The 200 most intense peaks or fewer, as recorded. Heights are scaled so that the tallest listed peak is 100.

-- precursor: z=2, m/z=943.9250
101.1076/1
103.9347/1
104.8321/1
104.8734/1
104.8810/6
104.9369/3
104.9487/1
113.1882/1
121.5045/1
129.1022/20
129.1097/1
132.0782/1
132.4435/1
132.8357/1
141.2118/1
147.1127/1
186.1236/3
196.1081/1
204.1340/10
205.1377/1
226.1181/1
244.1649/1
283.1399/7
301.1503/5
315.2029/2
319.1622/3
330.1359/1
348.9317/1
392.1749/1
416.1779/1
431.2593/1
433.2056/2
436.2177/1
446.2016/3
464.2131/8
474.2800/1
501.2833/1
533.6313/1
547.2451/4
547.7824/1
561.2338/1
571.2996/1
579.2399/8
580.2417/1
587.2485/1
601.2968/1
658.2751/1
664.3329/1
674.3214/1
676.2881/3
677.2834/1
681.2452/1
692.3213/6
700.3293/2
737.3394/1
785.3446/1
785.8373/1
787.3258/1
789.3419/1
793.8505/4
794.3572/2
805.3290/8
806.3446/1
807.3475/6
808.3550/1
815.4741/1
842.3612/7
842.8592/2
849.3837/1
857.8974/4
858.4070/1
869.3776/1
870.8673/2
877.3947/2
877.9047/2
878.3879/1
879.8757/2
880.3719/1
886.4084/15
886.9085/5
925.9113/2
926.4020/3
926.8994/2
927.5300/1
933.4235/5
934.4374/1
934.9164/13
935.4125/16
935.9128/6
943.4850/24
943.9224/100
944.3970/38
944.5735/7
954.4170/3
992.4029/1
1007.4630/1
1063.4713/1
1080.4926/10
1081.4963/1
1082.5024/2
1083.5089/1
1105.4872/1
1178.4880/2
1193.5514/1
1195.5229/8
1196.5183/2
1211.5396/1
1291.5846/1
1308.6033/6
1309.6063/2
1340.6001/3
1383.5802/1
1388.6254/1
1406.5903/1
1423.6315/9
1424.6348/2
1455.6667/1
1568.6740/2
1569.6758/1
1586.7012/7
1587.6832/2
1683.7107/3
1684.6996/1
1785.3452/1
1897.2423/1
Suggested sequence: DGKYDLDFKEENNDGK
Probability: 0.99
Mods: none; Chemical formula: C80H119N21O32; Precursor error: +1.3 ppm; Matched intensity: 73%; Bond coverage: 15 of 15; Protein: phosphopyruvate hydratase (AXG93_2839s1230, A0A176VEL9); Protein positions: 302-317; Organism: Marchantia polymorpha; Residues whose order the peaks leave open: none
Interpreted peaks:
  101.1076 imm(K)
  129.1022 y1-H2O
  147.1127 y1
  186.1236 y2-H2O
  204.1340 y2
  205.1377 y2 iso1
  283.1399 b3-H2O
  301.1503 b3
  319.1622 y3
  416.1779 y4-NH3
  433.2056 y4
  436.2177 a4
  446.2016 b4-H2O
  464.2131 b4
  547.2451 y5
  561.2338 b5-H2O
  579.2399 b5
  580.2417 b5 iso1
  658.2751 y6-H2O
  664.3329 a6
  676.2881 y6
  692.3213 b6
  785.3446 y13-NH3(2+)
  787.3258 y7-H2O
  789.3419 b7-H2O
  793.8505 y13(2+)
  794.3572 y13(2+) iso1
  805.3290 y7
  807.3475 b7
  808.3550 b7 iso1
  842.3612 b14(2+)
  842.8592 b14(2+) iso1
  849.3837 y14-NH3(2+)
  857.8974 y14(2+)
  870.8673 b15(2+)
  877.3947 y15-H2O(2+)
  886.4084 y15(2+)
  886.9085 y15(2+) iso1
  933.4235 y8
  934.9164 p-H2O(2+)
  935.4125 p-H2O(2+) iso1
  935.9128 p-H2O(2+) iso2
  943.9224 p(2+)
  954.4170 b8
  1063.4713 y9-NH3
  1080.4926 y9
  1081.4963 y9 iso1
  1082.5024 b9
  1083.5089 b9 iso1
  1178.4880 y10-NH3
  1193.5514 b10-H2O
  1195.5229 y10
  1196.5183 y10 iso1
  1291.5846 y11-NH3
  1308.6033 y11
  1309.6063 y11 iso1
  1340.6001 b11
  1406.5903 y12-NH3
  1423.6315 y12
  1424.6348 y12 iso1
  1568.6740 b13
  1569.6758 b13 iso1
  1586.7012 y13
  1683.7107 b14
  1684.6996 b14 iso1

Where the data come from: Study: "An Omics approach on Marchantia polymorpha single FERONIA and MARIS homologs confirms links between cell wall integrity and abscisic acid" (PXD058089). The sample was prepared from Marchantia polymorpha. The sample: run type: fraction series; material: thallus with rhizoids; pooled conditions: Tak-1, Tak-2, Mpfer-1, Mpmri-1; extract: strong cation exchange fractionation; fraction: SCX fraction 6. Cleaved with trypsin. Data were collected with HCD fragmentation on Q Exactive Plus.